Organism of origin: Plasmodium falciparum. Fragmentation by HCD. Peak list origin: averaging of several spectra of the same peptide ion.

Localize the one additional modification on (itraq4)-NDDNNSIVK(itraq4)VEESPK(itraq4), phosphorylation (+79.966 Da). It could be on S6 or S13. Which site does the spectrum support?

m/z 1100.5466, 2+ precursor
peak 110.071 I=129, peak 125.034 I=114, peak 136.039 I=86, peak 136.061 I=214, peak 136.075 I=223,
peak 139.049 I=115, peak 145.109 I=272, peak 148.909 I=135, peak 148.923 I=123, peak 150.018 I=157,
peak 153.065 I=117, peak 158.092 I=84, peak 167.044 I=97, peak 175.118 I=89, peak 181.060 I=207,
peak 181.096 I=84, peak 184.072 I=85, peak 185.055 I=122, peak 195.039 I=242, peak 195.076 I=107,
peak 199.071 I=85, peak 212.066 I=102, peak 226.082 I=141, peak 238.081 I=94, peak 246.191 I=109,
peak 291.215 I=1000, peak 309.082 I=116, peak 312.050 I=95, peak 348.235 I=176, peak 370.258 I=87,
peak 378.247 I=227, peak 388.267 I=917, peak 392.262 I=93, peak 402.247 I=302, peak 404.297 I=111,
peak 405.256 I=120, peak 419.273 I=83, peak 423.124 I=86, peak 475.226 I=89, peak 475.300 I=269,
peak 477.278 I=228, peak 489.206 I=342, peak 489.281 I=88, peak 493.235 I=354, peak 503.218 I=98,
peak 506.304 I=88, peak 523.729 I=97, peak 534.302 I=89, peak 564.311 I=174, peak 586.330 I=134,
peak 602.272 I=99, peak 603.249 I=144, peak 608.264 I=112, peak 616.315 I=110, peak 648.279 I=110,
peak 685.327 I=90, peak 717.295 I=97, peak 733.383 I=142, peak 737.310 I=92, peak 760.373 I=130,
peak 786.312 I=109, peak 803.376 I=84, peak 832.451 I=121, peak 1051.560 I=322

The answer is S6, corresponding to (itraq4)-NDDNNS(ph)IVK(itraq4)VEESPK(itraq4). The assignment to S6 agrees with y3 at 475.300 and y6 at 832.451, while the assignment to S13 does not.

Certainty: near certain
Annotated peaks: 145.109 is tag ion, 291.215 is y1, 370.258 is y2-H2O, 388.267 is y2, 475.300 is y3, 489.206 is b3, 586.330 is y4-H2O, 603.249 is b4, 717.295 is b5, 733.383 is y5, 786.312 is b6-H3PO4, 832.451 is y6, 1051.560 is parent-H3PO4 2+